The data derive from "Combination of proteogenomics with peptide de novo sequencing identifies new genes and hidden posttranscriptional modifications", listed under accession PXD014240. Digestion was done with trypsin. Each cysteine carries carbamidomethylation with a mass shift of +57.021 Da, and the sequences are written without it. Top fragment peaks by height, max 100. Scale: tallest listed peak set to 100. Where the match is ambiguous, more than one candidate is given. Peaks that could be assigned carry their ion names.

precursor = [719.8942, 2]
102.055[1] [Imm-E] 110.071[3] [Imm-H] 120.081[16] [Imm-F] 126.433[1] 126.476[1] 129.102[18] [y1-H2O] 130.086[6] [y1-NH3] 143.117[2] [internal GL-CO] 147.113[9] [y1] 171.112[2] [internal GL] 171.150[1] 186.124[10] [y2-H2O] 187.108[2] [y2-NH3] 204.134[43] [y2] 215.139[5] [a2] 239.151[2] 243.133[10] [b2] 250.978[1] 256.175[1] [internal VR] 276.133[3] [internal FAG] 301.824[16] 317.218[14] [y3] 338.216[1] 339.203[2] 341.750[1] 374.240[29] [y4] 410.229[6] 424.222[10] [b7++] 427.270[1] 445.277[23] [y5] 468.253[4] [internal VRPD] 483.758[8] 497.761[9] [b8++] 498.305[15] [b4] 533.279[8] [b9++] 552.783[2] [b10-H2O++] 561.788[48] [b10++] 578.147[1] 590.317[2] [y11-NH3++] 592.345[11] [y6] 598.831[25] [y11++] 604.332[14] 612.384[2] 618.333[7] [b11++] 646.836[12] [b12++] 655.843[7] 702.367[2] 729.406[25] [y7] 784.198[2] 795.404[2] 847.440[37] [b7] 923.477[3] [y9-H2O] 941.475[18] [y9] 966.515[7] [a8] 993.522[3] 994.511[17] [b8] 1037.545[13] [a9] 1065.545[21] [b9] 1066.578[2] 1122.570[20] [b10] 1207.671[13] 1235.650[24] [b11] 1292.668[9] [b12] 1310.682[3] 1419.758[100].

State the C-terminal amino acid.
Lysine (K)

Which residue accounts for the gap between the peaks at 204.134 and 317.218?
Observed difference: 113.084. Matching residue: leucine or isoleucine (L/I). Residue mass: 113.084.

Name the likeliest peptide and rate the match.
LEVRPDHFAGLGK (confidence 0.99)

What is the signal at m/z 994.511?
The identity of the m/z 994.511 peak is b8: the first 8 residues (LEVRPDHF), charge 1+.

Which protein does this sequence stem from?
YCII-related domain-containing protein (SMACR_05525, A0A8S8ZXJ2), residues 93 to 105.

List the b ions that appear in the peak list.
b2, b4, b7, b8, b9, b10, b11 and b12.